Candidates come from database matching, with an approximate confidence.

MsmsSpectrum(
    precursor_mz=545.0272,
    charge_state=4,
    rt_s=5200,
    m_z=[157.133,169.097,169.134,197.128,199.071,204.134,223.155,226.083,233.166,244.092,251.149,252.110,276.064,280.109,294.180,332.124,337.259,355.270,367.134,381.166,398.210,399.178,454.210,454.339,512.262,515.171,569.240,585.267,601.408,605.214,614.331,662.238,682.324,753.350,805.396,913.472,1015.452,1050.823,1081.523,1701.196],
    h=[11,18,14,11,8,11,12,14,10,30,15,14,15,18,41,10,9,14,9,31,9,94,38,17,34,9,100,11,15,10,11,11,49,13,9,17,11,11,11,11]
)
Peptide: FNHIITDRLQEGAIDC[Carbamidomethyl]FK
Probability: 0.90
Modified residues: carbamidomethylation on C16
Chemical formula: C96H149N27O29S
Calculated mass: 2176.0735 Da
Explained intensity: 55%
Bond coverage: 6 of 17
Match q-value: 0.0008
Precursor neutral mass: 2176.080 Da
Order not fixed by the main ion series: F1-H3, I5-A13, F17-K18
Peak identities: int HI-CO (223.155); int HI (251.149); int NH (252.110); int DC[Carbamidomethyl] (276.064); y2 (294.180); b3-H2O (381.166); b3 (399.178); y3 (454.210); b4 (512.262); y4 (569.240); y5 (682.324)

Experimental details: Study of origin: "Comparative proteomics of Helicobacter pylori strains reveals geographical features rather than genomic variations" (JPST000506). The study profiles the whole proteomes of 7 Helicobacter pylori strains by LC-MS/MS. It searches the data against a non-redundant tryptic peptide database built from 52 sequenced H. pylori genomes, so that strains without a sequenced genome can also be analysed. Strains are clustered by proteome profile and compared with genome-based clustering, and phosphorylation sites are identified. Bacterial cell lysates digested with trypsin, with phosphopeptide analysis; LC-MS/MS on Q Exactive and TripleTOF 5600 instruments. Recorded for this sample: organism: Helicobacter pylori. The enzyme used for digestion was trypsin.